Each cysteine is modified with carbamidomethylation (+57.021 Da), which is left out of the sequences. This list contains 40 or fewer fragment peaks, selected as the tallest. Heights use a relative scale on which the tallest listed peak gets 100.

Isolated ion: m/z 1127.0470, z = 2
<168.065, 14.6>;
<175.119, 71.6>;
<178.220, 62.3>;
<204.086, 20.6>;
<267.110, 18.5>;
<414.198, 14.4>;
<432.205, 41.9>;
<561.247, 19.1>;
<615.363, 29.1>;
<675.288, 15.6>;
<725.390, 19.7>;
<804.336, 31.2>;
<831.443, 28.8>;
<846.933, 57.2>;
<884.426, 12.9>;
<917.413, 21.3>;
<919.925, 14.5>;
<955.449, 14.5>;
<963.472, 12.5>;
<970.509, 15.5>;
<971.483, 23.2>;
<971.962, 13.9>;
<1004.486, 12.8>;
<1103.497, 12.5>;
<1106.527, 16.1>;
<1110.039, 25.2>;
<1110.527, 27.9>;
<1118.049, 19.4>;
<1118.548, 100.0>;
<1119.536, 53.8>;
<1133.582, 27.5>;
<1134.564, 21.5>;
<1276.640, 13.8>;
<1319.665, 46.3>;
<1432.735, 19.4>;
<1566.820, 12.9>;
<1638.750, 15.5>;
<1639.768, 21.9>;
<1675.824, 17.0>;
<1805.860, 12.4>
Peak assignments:
y1+ 175.119
y6+ 615.363
y8+ 831.443
y12++ 725.390
y14++ 846.933
b3+ 432.205
b4+ 561.247
b5+ 675.288
b6+ 804.336
b7+ 917.413
b8+ 1103.497
b12+ 1638.750
b16++ 1004.486
y9-NH3+ 970.509
y10-NH3+ 1133.582
y11-NH3+ 1319.665
y12-NH3+ 1432.735
y14-NH3+ 1675.824
y16-NH3++ 971.483
b3-H2O+ 414.198
precursor-H2O++ 1118.049
precursor-NH3++ 1118.548
internal HE 267.110
Interpretation: FFHENEIWYRSEQAAVAR
Assignment confidence: 99%
PTMs: none
Elemental formula: C103H145N29O29
Theoretical neutral mass: 2252.0763 Da
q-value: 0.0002
Precursor neutral mass: 2252.079 Da
Residues whose order the peaks leave open: F1-H3, Y9-R10, S11-E12, Q13-V16

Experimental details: Biological source: Macaca mulatta. High Select depletion of abundant plasma proteins, detergent-cocktail extraction, precipitation and on-pellet trypsin digestion (SEPOD); nano-LC on 65 cm CSH C18 column, 180 min gradient, Orbitrap Fusion Lumos DDA, 240k MS1, HCD MS2 in Orbitrap. Conditions of this sample: material: depleted plasma; health: cortical injury of primary motor cortex; time: 14 days after injury (before second infusion). Digested with trypsin. Measured on Orbitrap Fusion Lumos (HCD).